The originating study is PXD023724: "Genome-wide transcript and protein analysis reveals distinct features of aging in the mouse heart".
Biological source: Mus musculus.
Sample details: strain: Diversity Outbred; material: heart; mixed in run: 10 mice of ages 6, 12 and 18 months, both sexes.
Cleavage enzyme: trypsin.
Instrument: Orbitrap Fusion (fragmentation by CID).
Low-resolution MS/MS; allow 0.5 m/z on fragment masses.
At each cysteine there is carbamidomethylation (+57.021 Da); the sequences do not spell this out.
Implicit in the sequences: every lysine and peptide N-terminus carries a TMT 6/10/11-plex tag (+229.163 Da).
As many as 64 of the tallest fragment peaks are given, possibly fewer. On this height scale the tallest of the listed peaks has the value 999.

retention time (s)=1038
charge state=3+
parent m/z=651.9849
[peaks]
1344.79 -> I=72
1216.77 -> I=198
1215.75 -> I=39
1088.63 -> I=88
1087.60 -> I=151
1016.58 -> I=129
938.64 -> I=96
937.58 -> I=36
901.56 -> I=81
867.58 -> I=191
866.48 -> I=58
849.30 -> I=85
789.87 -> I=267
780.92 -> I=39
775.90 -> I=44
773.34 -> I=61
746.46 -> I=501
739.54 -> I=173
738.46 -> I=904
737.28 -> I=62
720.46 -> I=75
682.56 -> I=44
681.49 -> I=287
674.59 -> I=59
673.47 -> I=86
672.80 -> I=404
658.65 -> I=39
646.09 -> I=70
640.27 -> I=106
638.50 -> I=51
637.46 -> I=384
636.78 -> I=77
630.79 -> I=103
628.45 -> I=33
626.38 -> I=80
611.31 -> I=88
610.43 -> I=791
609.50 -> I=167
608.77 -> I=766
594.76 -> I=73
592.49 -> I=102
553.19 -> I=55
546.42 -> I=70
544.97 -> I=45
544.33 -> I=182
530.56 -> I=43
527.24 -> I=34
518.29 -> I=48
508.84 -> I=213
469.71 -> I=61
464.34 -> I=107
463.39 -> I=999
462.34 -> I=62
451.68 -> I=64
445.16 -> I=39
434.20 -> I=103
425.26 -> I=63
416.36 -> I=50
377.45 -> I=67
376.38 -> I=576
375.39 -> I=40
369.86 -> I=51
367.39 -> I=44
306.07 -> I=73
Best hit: HSGDFGADAQ[Deamidated]GAM[Oxidation]SK
Estimated confidence: very high
Calculated monoisotopic mass: 1952.9304 Da | Mass error: +1.3 ppm | Matched intensity: 80% | Cleavages seen: 11 of 14 | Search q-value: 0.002 | From protein: Myoglobin (Mb, P04247) | Species: Mus musculus | Order not fixed by the main ion series: S2-D4, G6-A7
Interpreted peaks: y(2) at 463.39; y(5) at 738.46; y(3) at 610.43; b(10)++ at 608.77; y(1) at 376.38; b(13)++ at 746.46; b(12)++ at 672.80; b(11)++ at 637.46; y(4) at 681.49; b(14)++ at 789.87; b(8)++ at 508.84; b(10) at 1216.77; y(6) at 867.58; b(9)++ at 544.33; y(5) isotope at 739.54; b(9) at 1087.60; b(8) at 1016.58; y(2) isotope at 464.34; y(3)-H2O at 592.49; y(7) at 938.64; b(9) isotope at 1088.63; y(3) isotope at 611.31; b(7) at 901.56; b(4) at 626.38; y(5)-H2O at 720.46; b(12) at 1344.79; y(1) isotope at 377.45; b(5) at 773.34; y(5)++ at 369.86; b(1) at 367.39; y(4) isotope at 682.56; b(14)-H2O++ at 780.92; b(11)-H2O++ at 628.45